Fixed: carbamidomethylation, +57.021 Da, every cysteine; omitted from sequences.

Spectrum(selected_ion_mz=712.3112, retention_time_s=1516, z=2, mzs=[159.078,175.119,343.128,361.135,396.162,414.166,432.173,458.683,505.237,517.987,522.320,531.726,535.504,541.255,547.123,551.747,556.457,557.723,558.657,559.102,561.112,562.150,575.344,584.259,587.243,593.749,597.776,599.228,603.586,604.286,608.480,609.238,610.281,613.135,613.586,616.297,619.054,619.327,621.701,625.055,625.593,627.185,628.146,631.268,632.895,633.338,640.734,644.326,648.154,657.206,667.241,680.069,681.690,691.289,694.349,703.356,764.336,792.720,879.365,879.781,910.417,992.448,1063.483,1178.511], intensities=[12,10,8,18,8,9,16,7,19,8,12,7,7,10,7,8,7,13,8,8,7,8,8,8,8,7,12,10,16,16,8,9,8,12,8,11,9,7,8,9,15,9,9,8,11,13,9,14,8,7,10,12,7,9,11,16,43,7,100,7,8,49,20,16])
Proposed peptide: ASSDALDCVSNER, probability 0.99
PTMs: only the fixed ones | Calculated monoisotopic mass: 1422.6045 Da | Error: +2.3 ppm | Bond coverage: 8 of 12 | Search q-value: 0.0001 | From protein: AP2 domain transcription factor AP2XI-2 (AP2XI2, A0A125YJB8) | Protein's organism: Toxoplasma gondii
Marked peaks:
mz,ion
159.08,b2
175.12,y1
343.13,b4-H2O
361.14,b4
414.17,b5-H2O
432.17,b5
505.24,y4
764.34,y6
879.37,y7
992.45,y8
1063.48,y9
1178.51,y10

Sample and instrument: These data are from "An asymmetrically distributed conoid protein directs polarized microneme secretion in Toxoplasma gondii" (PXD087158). Derived from Toxoplasma gondii ME49. Recorded for this sample: extract: streptavidin enrichment of biotinylated proteins, in-gel tryptic digest. Enzyme used for proteolysis: trypsin.